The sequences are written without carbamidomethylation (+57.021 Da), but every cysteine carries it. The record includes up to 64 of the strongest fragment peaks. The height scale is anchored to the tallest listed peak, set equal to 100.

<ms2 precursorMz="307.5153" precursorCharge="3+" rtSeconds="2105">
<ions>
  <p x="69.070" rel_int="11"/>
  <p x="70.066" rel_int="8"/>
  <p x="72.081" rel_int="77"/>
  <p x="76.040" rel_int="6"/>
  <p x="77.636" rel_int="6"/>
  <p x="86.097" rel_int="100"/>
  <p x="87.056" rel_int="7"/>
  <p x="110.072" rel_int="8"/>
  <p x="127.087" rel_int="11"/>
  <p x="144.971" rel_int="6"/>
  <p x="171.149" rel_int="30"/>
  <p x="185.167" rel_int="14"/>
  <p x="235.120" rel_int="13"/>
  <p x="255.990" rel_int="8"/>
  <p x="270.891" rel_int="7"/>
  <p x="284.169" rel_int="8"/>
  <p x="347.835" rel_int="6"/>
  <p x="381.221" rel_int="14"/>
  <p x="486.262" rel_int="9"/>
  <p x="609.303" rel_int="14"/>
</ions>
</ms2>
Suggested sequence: IVVNNPHK
Confidence: 0.90
Modified residues: none; Molecular formula: C41H69N13O11; Monoisotopic mass: 919.5240 Da; Precursor mass error: +0.1 ppm; Intensity explained: 73%; Cleavages seen: 3 of 7; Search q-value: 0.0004; From protein: ATP-dependent 6-phosphofructokinase (pfkA, Q97RC6); Protein positions: 315-322; Species: Streptococcus pneumoniae; Neutral mass: 919.524 Da; Residues whose order the peaks leave open: I1-V3, H7-K8
Peak labels:
y2+: 284.17
y3+: 381.22
y5+: 609.30
a2+: 185.17
int PH: 235.12
imm. P: 70.07
imm. V: 72.08
imm. L/I: 86.10
imm. N: 87.06
imm. H: 110.07

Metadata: The study's record names Streptococcus pneumoniae TIGR4 and Streptococcus pneumoniae D39. Proteolytic enzyme: trypsin. Run on Q Exactive HF.